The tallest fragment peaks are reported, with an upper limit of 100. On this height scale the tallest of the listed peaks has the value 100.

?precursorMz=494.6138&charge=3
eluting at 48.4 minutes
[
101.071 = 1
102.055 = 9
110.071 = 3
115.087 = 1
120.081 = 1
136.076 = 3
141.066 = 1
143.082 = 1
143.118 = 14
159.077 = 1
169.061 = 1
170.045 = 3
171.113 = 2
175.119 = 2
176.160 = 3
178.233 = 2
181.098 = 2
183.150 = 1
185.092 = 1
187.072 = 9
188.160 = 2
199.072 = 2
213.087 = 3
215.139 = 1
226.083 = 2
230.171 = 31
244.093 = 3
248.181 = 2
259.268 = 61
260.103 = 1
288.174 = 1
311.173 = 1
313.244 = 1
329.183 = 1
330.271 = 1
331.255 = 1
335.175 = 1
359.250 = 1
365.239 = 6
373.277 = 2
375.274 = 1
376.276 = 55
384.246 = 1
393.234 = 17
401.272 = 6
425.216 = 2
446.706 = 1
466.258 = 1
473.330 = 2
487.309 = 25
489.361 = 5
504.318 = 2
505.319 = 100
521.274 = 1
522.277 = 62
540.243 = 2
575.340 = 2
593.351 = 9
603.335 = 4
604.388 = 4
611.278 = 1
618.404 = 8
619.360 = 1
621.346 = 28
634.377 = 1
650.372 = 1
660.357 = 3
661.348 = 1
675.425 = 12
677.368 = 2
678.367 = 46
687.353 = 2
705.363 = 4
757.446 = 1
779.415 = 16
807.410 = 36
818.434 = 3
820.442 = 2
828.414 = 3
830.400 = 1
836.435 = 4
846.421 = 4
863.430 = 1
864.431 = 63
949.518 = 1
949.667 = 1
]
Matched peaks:
102.055: imm(E)
136.076: imm(Y)
143.118: GI-CO internal
159.077: GE-CO internal
169.061: GE-H2O internal
171.113: GI internal
187.072: GE internal
226.083: GEG-H2O internal
230.171: tag ion
244.093: GEG internal
359.250: y1-NH3
365.239: a1
376.276: y1
393.234: b1
487.309: y2-H2O
505.319: y2
522.277: b2
593.351: a3
603.335: b3-H2O
618.404: y3
621.346: b3
650.372: a4
660.357: b4-H2O
675.425: y4
678.367: b4
779.415: a5
807.410: b5
836.435: a6
846.421: b6-H2O
864.431: b6
Shortlist:
1. [TMT6plex]-YEVGEGIEK[TMT6plex], 99%
Chemical formula: C61[13C]8H110N12[15N]2O21
Cleavages seen: 8 of 8
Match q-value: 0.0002
Measured neutral mass: 1480.820 Da
Order not shown by the fragments: none

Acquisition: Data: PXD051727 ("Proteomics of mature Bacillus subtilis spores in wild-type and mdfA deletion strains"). Sample from Bacillus subtilis PY79. Conditions of this sample: strain: PY79; material: mature spores; extract: high pH reversed-phase peptide fraction; fraction: 2. Proteins were digested with trypsin. Which instrument? Orbitrap Fusion.